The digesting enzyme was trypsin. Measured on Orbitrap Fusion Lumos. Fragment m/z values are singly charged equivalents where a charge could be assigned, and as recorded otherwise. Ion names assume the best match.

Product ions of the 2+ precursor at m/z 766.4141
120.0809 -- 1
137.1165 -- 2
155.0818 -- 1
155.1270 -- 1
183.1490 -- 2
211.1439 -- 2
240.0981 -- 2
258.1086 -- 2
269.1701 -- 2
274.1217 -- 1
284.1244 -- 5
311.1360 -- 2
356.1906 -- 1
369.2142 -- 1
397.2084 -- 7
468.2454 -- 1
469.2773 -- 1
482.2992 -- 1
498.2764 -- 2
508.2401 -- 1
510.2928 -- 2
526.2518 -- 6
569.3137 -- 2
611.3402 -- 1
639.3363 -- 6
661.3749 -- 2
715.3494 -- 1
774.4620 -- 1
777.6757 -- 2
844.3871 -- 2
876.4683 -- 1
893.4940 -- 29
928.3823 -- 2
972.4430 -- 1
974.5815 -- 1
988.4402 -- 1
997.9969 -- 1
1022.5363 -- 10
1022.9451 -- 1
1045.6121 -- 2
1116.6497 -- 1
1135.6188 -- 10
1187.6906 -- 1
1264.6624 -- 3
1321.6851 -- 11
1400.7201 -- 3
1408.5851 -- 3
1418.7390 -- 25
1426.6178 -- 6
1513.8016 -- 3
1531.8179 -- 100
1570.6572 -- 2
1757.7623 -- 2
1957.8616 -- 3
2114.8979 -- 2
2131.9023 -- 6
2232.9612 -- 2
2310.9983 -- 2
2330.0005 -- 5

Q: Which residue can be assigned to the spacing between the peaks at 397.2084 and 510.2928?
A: That is a gap of 113.0844, so it matches leucine or isoleucine (L/I) (residue mass 113.0841).

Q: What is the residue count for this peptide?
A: Number of residues: 14.

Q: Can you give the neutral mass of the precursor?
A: The value is 1530.814 Da, the product of (m/z − 1.00728) and 2.

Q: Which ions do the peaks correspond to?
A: 155.1270 is y1, 269.1701 is y2, 498.2764 is y4, 569.3137 is y5, 893.4940 is y8, 1022.5363 is y9, 1264.6624 is y11, 1321.6851 is y12, 1418.7390 is y13, 211.1439 is b2, 397.2084 is b4, 510.2928 is b5, 639.3363 is b6, 137.1165 is y1-18, 876.4683 is y8-17, 1400.7201 is y13-18, 183.1490 is a2, 369.2142 is a4, 482.2992 is a5, 611.3402 is a6, 1531.8179 is prec, 284.1244 is internal-PGE, 526.2518 is internal-PGELE

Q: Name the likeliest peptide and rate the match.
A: LPGELEPVQATQNK(+8) (prob. 0.99)

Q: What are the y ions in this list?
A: y1, y2, y4, y5, y8, y9, y11, y12 and y13.

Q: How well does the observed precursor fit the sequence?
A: Since the calculated m/z is 766.4139, the error works out to +0.2 ppm.

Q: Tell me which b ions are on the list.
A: b2, b4, b5 and b6.

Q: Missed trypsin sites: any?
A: It has none.